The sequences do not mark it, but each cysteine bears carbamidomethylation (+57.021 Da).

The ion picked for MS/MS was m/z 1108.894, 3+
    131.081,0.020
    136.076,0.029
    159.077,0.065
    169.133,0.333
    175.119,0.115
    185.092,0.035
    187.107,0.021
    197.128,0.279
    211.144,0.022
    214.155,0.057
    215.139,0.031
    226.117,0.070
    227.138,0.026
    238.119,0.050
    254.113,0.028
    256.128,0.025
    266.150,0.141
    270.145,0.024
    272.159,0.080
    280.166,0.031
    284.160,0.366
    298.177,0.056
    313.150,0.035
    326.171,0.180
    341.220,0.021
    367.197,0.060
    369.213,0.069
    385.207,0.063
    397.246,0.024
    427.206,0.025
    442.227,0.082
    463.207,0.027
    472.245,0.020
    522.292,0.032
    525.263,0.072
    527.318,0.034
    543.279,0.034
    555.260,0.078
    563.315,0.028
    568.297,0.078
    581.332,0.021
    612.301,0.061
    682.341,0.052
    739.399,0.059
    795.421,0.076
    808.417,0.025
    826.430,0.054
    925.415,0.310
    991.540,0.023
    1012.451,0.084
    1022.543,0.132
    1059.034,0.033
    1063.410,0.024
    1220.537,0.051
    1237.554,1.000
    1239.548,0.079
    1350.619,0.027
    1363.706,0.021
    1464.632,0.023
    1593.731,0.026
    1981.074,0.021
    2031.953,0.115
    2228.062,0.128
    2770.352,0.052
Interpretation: SALPVSPSISSAPVPVEIENLPQSPGTDQHDR, good, 90%
Bond coverage: 15 of 31
From protein: Band 4.1-like protein 5 (EPB41L5, Q9HCM4)
Position in protein: 413-444
Neutral mass: 3323.660 Da
Peak assignments: 131.081 a2, 159.077 b2, 169.133 internal PV-28, 175.119 y1, 185.092 internal SP, 187.107 internal VS, 197.128 internal PV, 211.144 internal LP, 226.117 internal PQ, 238.119 internal SAP-18, 256.128 internal SAP, 266.150 internal PVS-18, 272.159 b3, 280.166 internal PSI-18, 284.160 internal PVS, 298.177 internal PSI, 313.150 internal PQS, 326.171 internal PVE, 341.220 a4, 369.213 b4, 385.207 internal SPSI, 397.246 internal LPVS, 427.206 y3, 463.207 y8^2, 522.292 internal PVPVE, 543.279 internal PSISSA, 555.260 y4, 568.297 internal PVEIE, 581.332 internal PVSPSI, 682.341 internal PVEIEN, 739.399 b8, 925.415 y8, 1012.451 y9, 1220.537 y11-17, 1237.554 y11, 1350.619 y12, 1593.731 y14, 2031.953 y18, 2228.062 y20, 2770.352 y26

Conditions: The sample is from Homo sapiens. Affinity-based chemoproteomics was used to find protein targets of the G9a/GLP inhibitor UNC0638 and its inactive control UNC0737. A biotinylated UNC0638 analogue on streptavidin beads enriched binders from MCF7 or PBMC lysates pre-incubated with DMSO, UNC0638 or UNC0737 as competitors. Lysates competed with 20 µM compound or DMSO, enriched on UNC0965 streptavidin beads, eluted, reduced, alkylated, precipitated, trypsin digested, SPE desalted; nano-UPLC EASY-spray C18, 60 min gradient, Q Exactive DDA top15 HCD, label-free quantification. The sample: strain: MCF7; material: whole cell lysate; extract: affinity pull-down on immobilised UNC0965 (biotinylated UNC0638). Proteins were digested with trypsin. Recorded on Q Exactive. Fragment m/z values are singly charged equivalents where a charge could be assigned, and as recorded otherwise.